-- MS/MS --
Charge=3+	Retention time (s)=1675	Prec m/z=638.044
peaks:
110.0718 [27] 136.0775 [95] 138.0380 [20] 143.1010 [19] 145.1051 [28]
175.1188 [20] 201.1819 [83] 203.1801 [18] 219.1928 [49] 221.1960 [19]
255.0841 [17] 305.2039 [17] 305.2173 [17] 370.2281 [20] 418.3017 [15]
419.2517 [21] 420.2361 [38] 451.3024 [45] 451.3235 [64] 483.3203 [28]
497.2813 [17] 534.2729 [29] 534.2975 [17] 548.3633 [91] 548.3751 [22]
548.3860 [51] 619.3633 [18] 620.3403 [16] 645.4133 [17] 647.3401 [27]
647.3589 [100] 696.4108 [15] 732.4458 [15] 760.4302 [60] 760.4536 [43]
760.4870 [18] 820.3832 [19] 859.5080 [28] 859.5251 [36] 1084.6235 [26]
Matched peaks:
mz,ion
136.0775,imm Y
420.2361,b1
451.3235,y1
534.2729,b3
548.3751,y2
647.3589,b4
760.4536,b5
859.5251,b6
1084.6235,b9-H2O
Top candidate: (itraq8)-N(deam)GGLIVVGSYVPK(itraq8)
Probability: 98%
Competing matches: none
Modified residues: an iTRAQ 8-plex tag on the N-terminus, deamidation on N1 and an iTRAQ 8-plex tag on K13; Elemental formula: C74[13C]14H146N20[15N]2O24; Monoisotopic mass: 1911.1291 Da; Bond coverage: 7 of 12; Measured neutral mass: 1911.110 Da

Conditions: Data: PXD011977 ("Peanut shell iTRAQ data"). organism=Arachis hypogaea. Conditions of this sample: run type: fraction series; material: shell; extract: high-pH reversed-phase peptide fraction; itraq channels: mixed treatment conditions. enzyme=trypsin. Instrument for these spectra: TripleTOF 5600.